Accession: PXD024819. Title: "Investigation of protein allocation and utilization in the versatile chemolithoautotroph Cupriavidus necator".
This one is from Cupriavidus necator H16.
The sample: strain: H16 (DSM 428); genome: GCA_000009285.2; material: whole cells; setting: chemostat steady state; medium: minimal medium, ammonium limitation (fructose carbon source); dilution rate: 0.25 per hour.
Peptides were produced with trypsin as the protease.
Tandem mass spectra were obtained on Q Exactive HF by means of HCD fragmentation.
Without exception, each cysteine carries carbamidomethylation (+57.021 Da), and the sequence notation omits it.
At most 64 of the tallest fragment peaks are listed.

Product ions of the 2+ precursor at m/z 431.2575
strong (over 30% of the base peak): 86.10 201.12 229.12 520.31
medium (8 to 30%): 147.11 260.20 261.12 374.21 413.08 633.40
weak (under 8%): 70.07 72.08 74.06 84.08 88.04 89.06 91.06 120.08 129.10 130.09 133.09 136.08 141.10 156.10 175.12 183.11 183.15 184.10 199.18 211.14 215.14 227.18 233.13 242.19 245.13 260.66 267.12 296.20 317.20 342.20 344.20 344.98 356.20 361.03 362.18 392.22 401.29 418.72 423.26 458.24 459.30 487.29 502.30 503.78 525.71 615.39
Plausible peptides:
  DLLPYLK 65%
  DLLPYIK 35%
The I/L forms fit the peaks equally well.
Observed mass: 860.500 Da
Peak identities (top candidate): 70.07 = immonium P; 84.08 = immonium K-NH3; 86.10 = immonium L/I; 88.04 = a1; 129.10 = y1-H2O; 130.09 = y1-NH3; 136.08 = immonium Y; 147.11 = y1; 183.15 = internal-LP-CO; 199.18 = internal-LL-CO; 201.12 = a2; 211.14 = internal-LP; 227.18 = internal-LL; 229.12 = b2; 233.13 = internal-PY-CO; 242.19 = y2-H2O; 260.20 = y2; 260.66 = y4^2; 261.12 = internal-PY; 317.20 = y5^2; 342.20 = b3; 374.21 = internal-LPY; 423.26 = y3; 487.29 = internal-LLPY; 502.30 = y4-H2O; 520.31 = y4; 633.40 = y5